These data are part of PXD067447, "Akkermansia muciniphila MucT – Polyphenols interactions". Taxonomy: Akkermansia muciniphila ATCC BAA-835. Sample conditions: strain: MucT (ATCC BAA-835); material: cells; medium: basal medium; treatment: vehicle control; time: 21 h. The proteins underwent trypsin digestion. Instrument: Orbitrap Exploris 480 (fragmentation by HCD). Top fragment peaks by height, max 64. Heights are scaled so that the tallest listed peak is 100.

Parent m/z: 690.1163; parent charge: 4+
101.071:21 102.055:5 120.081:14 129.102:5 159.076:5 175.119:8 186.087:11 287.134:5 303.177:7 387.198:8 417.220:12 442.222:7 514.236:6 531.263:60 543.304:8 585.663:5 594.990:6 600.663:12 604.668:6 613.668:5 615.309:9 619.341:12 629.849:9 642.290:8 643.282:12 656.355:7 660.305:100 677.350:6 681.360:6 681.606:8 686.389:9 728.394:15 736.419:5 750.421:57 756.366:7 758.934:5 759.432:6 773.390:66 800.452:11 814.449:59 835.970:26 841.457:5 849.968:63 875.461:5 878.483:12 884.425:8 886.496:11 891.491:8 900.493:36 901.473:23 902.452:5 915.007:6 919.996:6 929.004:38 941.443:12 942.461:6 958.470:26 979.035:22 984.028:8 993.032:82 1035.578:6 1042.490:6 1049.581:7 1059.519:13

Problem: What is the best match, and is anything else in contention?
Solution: SLREELFNLRLQQATGQLENNQR
How sure: 99%

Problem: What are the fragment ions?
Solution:
mz,ion
660.31,y5+
993.03,b17++
773.39,y6+
849.97,b14++
531.26,y4+
814.45,b13++
750.42,b12++
929.00,b16++
900.49,b15++
958.47,y8+
101.07,imm(Q)
728.39,b6+
120.08,imm(F)
1059.52,y9+
941.44,y8-NH3+
600.66,b15+++
417.22,y3+
643.28,y5-NH3+
186.09,internal GQ
686.39,b11++
615.31,b5+
629.85,b10++
642.29,y5-H2O+
387.20,y6++
175.12,y1+
543.30,b13+++
984.03,b17-H2O++
891.49,b15-H2O++
884.43,y7-NH3+
442.22,y7-H2O++
303.18,y2+
756.37,y6-NH3+
1049.58,b18++
920.00,b16-H2O++
514.24,y4-NH3+
1042.49,y9-NH3+
677.35,y17+++
159.08,internal TG
287.13,internal TGQ
875.46,b7+
841.46,b14-NH3++
102.06,imm(E)

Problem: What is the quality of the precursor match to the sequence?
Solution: The mass error is +1.6 ppm, as the calculated m/z is 690.1152.

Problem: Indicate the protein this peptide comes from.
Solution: Large ribosomal subunit protein uL29 (rpmC, B2UMT1), residues 24 to 46.

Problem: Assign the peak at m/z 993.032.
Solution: The annotation at m/z 993.032 is b17++, which stands for the first 17 residues (SLREELFNLRLQQATGQ), charge 2+.